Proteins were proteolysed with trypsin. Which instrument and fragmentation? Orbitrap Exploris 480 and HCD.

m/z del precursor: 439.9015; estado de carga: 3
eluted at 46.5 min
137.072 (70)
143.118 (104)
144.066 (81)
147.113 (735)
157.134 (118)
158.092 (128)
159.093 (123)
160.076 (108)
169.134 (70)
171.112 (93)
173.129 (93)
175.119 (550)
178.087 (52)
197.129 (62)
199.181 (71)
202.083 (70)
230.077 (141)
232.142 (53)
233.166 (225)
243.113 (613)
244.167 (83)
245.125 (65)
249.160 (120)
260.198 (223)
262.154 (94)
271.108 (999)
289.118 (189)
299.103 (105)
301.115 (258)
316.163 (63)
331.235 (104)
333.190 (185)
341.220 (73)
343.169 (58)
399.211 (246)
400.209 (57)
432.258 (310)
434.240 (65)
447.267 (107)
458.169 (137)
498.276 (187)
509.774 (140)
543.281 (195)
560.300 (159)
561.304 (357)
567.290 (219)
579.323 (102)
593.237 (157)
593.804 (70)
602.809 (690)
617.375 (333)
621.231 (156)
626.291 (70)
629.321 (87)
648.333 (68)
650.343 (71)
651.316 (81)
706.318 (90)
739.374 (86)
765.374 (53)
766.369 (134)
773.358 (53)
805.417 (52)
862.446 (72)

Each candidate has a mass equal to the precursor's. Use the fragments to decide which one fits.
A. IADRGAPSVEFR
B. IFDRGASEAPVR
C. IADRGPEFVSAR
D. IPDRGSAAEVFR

IADRGPEFVSAR, option C.

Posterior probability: 99%
Peak identities: y11^2 = 602.809; y1 = 175.119; y4 = 432.258; y10^2 = 567.290; y3 = 333.190; y9^2 = 509.774; y1-NH3 = 158.092; a2 = 157.134; y5 = 579.323; b7 = 739.374; y8 = 862.446; y11-H2O^2 = 593.804; y3-NH3 = 316.163; y7 = 805.417